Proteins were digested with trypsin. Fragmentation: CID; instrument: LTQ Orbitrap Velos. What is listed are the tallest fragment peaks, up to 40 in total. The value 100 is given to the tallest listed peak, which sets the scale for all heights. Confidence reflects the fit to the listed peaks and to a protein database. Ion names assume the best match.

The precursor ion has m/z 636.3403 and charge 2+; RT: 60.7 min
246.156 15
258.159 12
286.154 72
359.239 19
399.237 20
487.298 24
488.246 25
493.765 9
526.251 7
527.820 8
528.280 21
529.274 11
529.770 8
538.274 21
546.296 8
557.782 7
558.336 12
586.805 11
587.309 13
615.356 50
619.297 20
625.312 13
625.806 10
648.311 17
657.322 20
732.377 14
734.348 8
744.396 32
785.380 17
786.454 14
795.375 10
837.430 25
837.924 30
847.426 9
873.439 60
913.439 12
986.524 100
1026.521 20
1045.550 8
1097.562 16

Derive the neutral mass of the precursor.
Multiplying (m/z − 1.00728) by 2 gives a neutral mass of 1270.666 Da.

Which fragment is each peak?
y2 (246.156), a2 (258.159), b2 (286.154), y3 (359.239), b3 (399.237), y4 (487.298), y9 2+ (493.765), b4 (528.280), y5 (558.336), y10 2+ (586.805), y10 2+ iso1 (587.309), y6 (615.356), b5 (657.322), y7 (744.396), b7 (785.380), y8 (873.439), b8 (913.439), y9 (986.524), b9 (1026.521), b10 (1097.562)

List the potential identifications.
VWIEEGAQIAR [high]

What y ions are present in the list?
y2, y3, y4, y5, y6, y7, y8, y9 and y10.

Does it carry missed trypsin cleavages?
None.

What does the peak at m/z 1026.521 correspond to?
m/z 1026.521 is identified as b9, representing the first 9 residues (VWIEEGAQI), charge 1+.